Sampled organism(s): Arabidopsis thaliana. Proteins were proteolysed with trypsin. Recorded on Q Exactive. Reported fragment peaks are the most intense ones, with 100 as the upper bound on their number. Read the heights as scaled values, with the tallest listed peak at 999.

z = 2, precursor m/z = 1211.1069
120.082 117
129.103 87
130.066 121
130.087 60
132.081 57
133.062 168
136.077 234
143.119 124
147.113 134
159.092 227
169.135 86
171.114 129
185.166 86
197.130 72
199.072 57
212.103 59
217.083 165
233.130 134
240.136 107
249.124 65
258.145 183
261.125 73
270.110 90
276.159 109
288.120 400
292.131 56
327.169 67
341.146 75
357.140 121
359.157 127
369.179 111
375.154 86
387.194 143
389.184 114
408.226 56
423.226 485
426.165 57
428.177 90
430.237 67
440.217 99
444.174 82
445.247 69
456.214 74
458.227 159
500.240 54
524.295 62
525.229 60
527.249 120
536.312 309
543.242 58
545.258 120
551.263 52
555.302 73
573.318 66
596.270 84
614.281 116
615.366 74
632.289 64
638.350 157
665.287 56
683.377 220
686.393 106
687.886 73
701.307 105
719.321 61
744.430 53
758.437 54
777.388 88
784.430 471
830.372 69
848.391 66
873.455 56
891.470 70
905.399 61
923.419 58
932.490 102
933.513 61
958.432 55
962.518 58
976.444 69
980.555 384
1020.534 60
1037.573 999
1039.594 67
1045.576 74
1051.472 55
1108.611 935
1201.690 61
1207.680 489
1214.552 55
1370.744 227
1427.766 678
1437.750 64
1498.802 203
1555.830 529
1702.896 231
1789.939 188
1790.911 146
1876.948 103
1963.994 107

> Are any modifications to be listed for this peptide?
No modification to report.

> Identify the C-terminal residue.
Residue: lysine (K).

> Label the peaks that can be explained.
[(120.082, "imm(F)"), (129.103, "y1-H2O"), (130.087, "y1-NH3"), (136.077, "imm(Y)"), (143.119, "a2"), (147.113, "y1"), (169.135, "int PV-CO"), (171.114, "b2"), (197.130, "int PV"), (199.072, "int SE-H2O"), (217.083, "int SE"), (240.136, "b3-H2O"), (249.124, "int TF"), (258.145, "b3"), (270.110, "int SEA-H2O"), (276.159, "y2"), (288.120, "int SEA"), (292.131, "int SFG"), (369.179, "b4-H2O"), (375.154, "int SEAS"), (387.194, "b4"), (423.226, "y3"), (440.217, "b5-H2O"), (445.247, "int PVTF"), (458.227, "b5"), (527.249, "b6-H2O"), (536.312, "y4"), (545.258, "b6"), (614.281, "b7-H2O"), (632.289, "b7"), (683.377, "y5"), (701.307, "b8-H2O"), (719.321, "b8"), (784.430, "y6"), (848.391, "b9-H2O"), (905.399, "b10-H2O"), (923.419, "b10"), (976.444, "b11-H2O"), (980.555, "y8"), (1020.534, "y9-NH3"), (1037.573, "y9"), (1051.472, "b12"), (1108.611, "y10"), (1207.680, "y11"), (1214.552, "b13"), (1370.744, "y12"), (1427.766, "y13"), (1498.802, "y14"), (1555.830, "y15"), (1702.896, "y16"), (1789.939, "y17"), (1876.948, "y18"), (1963.994, "y19")]

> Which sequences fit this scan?
AVSEASSSFGAGYVAGPVTFIFEK
Conf.: 0.99

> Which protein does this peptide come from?
Plasma membrane-associated cation-binding protein 1 (PCAP1, Q96262), residues 102 to 125 (not unique: other genes encoding it, 3).

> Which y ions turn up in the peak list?
y1, y2, y3, y4, y5, y6, y8, y9, y10, y11, y12, y13, y14, y15, y16, y17, y18 and y19.

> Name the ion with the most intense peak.
Ion: y9. m/z: 1037.573. Corresponds to the last 9 residues (GPVTFIFEK), charge 1+.

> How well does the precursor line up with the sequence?
The calculated m/z equals 1211.1023; accordingly, the error equals +3.8 ppm.